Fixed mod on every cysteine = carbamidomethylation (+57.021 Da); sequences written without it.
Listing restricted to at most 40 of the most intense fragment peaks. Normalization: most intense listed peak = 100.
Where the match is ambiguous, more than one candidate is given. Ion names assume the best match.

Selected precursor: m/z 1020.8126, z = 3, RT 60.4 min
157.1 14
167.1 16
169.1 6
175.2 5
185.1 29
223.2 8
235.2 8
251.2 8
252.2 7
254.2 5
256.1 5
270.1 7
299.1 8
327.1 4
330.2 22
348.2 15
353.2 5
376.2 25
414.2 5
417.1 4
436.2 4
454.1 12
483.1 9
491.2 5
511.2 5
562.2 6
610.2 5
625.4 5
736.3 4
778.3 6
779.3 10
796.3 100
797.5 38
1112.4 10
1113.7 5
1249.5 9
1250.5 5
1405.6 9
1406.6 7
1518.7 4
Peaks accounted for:
a(2) or y(1)-H2O 157.1
b(2)-H2O 167.1
y(1) 175.2
b(2) 185.1
b(4)(2+) 256.1
b(3)-H2O 330.2
b(3) 348.2
y(3) 376.2
a(4) 483.1
y(4) 491.2
b(4) 511.2
y(5) 562.2
y(7)-H2O 778.3
y(7)-NH3 779.3
y(7) 796.3
y(7) 13C 797.5
y(11) 1112.4
y(12) 1249.5
y(12) 13C 1250.5
y(14) 1405.6
y(14) 13C 1406.6
y(15) 1518.7
ID: PSYYSPATTTTTASLIGVHGSGDPHADNSR [0.90]
Molecular formula: C130H198N38O48; Calculated monoisotopic mass: 3059.4221 Da; Precursor mass error: -2.0 ppm; Cleavages seen: 12 of 29; Measured neutral mass: 3059.416 Da; Specificity: one end was not made by the enzyme

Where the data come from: This one is from Arabidopsis thaliana. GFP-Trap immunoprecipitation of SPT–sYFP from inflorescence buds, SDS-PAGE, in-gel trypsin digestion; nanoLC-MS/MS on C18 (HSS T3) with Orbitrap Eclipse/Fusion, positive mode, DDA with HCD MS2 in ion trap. Enzyme used for proteolysis: trypsin. The data were collected using HCD fragmentation. Fragment masses are of low resolution, good to about 0.5 m/z.